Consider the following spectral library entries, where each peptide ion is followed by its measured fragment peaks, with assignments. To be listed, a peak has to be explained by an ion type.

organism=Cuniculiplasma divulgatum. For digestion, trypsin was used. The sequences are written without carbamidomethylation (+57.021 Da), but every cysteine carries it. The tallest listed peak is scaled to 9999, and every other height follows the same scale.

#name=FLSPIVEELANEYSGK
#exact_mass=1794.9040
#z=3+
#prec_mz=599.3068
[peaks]
348.188 = 2044 [b3]; 454.227 = 3973 [y4]; 657.398 = 2624 [b6]; 697.316 = 4368 [y6];
768.361 = 5776 [y7]; 768.381 = 9367 [y14 2+]; 881.438 = 2117 [y8]; 915.482 = 2801 [b8];
1139.528 = 7056 [y10]; 1238.591 = 2219 [y11]; 1487.754 = 3186 [b13-H2O]; 1535.768 = 4544 [y14];
1795.917 = 9999 [precursor]
//
Posterior probability: 99%